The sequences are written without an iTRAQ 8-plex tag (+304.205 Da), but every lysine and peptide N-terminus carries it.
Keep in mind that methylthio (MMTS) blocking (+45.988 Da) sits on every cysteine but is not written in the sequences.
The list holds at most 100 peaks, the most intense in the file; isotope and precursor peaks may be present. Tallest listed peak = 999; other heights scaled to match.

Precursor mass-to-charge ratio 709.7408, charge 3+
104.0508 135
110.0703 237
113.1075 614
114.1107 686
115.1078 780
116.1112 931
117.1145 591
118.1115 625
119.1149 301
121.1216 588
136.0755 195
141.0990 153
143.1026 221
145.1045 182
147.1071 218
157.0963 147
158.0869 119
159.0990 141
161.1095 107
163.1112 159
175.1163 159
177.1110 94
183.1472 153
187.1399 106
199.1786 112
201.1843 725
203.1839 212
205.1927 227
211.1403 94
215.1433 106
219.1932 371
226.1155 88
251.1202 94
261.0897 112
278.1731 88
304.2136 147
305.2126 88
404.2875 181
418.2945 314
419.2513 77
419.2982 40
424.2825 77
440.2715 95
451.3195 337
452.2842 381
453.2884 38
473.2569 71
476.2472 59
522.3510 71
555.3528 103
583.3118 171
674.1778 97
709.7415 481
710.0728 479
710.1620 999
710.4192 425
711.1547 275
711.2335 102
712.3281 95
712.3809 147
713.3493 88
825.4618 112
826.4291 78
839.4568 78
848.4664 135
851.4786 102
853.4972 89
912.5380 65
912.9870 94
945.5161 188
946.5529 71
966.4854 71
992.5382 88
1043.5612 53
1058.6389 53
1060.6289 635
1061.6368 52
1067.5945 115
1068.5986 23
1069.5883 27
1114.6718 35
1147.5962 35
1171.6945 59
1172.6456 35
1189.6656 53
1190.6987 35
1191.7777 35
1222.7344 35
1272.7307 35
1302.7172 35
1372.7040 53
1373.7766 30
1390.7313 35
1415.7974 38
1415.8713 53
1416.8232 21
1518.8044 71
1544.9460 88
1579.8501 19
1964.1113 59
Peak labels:
- y1+ +K, 451.3195
- y2++ +R, 304.2136
- y6+, 1060.6289
- y7+ +E, 1189.6656
- y9+ +LL, 1415.8713
- b1+ +F, 452.2842
- b2+ +M, 583.3118
- b4+ +EL, 825.4618
- b6+ +LE, 1067.5945
- y5-NH3+, 946.5529
- y7-H2O+, 1171.6945
- y7-NH3+, 1172.6456
- a1+, 424.2825
- precursor+++, 709.7415
- Imm-M, 104.0508
- whole tag, 305.2126
- tag reporter, 113.1075
- tag reporter, 114.1107
- tag reporter, 115.1078
- tag reporter, 116.1112
- tag reporter, 117.1145
- tag reporter, 118.1115
- tag reporter, 119.1149
- tag reporter, 121.1216
- b1+ 13C, 453.2884
- precursor+++ 13C, 710.0728
- y6+ 13C, 1061.6368
- b6+ 13C, 1068.5986
Likeliest peptide: FMELLEPLNERK - 99%
Elemental formula: C82[13C]14H159N23[15N]2O26S
Monoisotopic mass: 2126.2019 Da
Error: -0.6 ppm
Share of listed intensity explained: 47%
Bond coverage: 8 of 11
Source protein: Spectrin beta chain, non-erythrocytic 1 (SPTBN1, Q01082)
Residues: 1467-1478
Order taken from the database: P7-E10

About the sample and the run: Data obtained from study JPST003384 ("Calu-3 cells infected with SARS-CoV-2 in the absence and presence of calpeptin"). The sample originates from Homo sapiens. Experimental condition: strain: Calu-3; material: cells. Protein cleavage by trypsin. The data come from TripleTOF 5600.